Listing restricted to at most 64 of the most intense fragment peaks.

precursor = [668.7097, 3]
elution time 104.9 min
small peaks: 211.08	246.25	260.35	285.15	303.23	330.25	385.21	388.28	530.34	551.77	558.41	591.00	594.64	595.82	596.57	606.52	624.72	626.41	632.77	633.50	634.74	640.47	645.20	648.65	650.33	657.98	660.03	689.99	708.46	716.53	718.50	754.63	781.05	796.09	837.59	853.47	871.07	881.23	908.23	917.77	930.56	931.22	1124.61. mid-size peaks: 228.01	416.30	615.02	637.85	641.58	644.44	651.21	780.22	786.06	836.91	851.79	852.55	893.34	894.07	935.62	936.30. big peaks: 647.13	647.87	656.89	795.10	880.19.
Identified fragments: 644.44 y6, 640.47 y13²⁺, 689.99 y14²⁺ +V, 795.10 y16²⁺ +PL, 851.79 y17²⁺ +L, 880.19 y18²⁺ +G, 303.23 b3 +[Carbamidomethyl]-STG, 416.30 b4 +L, 780.22 b16²⁺, 285.15 b3-H2O
Potential peptides:
1. [Carbamidomethyl]-STGLPLVLHGGTGIPTADIK (likely, 80%)
Measured neutral mass: 2003.107 Da

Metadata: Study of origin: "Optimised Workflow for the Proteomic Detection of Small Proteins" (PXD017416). This sample is of Bacillus subtilis subsp. subtilis str. 168 origin. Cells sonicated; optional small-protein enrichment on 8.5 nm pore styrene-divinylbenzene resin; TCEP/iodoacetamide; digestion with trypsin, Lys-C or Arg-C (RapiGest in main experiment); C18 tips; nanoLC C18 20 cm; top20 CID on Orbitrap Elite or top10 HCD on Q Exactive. Recorded for this sample: strain: 168 trp+; material: cells; extract: trypsin digest; method: LTQ Orbitrap Elite, CID. Peptides were produced with trypsin as the protease. Acquired with CID fragmentation. Expect fragment mass errors of up to 0.5 m/z.